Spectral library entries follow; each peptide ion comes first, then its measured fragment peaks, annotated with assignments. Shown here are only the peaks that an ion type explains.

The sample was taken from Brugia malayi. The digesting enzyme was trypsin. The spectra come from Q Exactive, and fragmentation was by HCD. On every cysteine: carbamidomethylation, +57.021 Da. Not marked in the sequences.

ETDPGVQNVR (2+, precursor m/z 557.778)
101.071 25 immonium Q
102.055 109 a1
112.087 33 immonium R-NH3
127.086 66 internal PG-CO
155.081 265 internal PG
158.092 78 y1-NH3
175.119 224 y1
186.123 39 internal NV-CO
203.102 74 a2
213.086 165 b2-H2O
214.118 140 internal NV
228.133 57 internal VQ
231.097 64 b2
243.108 113 internal QN
254.149 66 internal PGV
257.160 31 y2-NH3
270.107 65 internal DPG
274.186 76 y2
285.155 33 internal GVQ
328.113 87 b3-H2O
342.176 28 internal VQN
346.124 26 b3
371.203 69 y3-NH3
376.705 29 y7-NH3++
382.208 89 internal PGVQ
385.218 999 y7++
388.229 223 y3
425.166 36 b4-H2O
442.732 153 y8++
482.186 130 b5-H2O
498.276 26 y4-H2O
499.261 72 y4-NH3
516.287 576 y4
615.356 153 y5
672.377 469 y6
752.404 30 y7-NH3
769.429 877 y7
884.453 114 y8
P(correct): 0.99